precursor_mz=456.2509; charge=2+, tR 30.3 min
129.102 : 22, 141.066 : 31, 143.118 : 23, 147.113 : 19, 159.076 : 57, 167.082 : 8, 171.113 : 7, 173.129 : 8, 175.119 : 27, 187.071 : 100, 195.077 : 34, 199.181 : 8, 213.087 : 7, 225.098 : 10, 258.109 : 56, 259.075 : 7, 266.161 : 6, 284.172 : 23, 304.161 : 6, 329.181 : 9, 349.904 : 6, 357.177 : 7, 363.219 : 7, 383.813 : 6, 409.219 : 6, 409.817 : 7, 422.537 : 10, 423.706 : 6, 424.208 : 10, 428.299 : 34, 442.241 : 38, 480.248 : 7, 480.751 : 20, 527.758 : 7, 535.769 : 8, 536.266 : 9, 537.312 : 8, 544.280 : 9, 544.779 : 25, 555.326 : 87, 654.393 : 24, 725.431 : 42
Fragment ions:
187.071  b2
555.326  y5
159.076  a2
258.109  b3
725.431  y7
442.241  y4
654.393  y6
143.118  int(AV-CO)
284.172  y2
129.102  y1-H2O
147.113  y1
329.181  a4
537.312  y5-H2O
171.113  int(AV)
363.219  y7 2+
357.177  b4
266.161  y2-H2O
409.219  int(LGTH)
Ranking:
#1 GEAVLGTHK - confident
Modifications: none; Elemental formula: C39H66N12O13; Calculated mass: 910.4872 Da; Precursor error: +0.0 ppm; Intensity explained: 64%; Source protein: Nucleolar and spindle-associated protein 1 (NUSAP1, Q9BXS6); Protein's organism: Homo sapiens; Order not fixed by the main ion series: G1-E2, G6-T7

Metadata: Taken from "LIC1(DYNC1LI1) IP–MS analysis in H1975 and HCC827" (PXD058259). Taxon: Homo sapiens. Experimental condition: strain: HCC827; material: cell lysate immunoprecipitate; extract: anti-V5 immunoprecipitation, in-gel digest. enzyme=trypsin. The spectra were recorded with HCD fragmentation.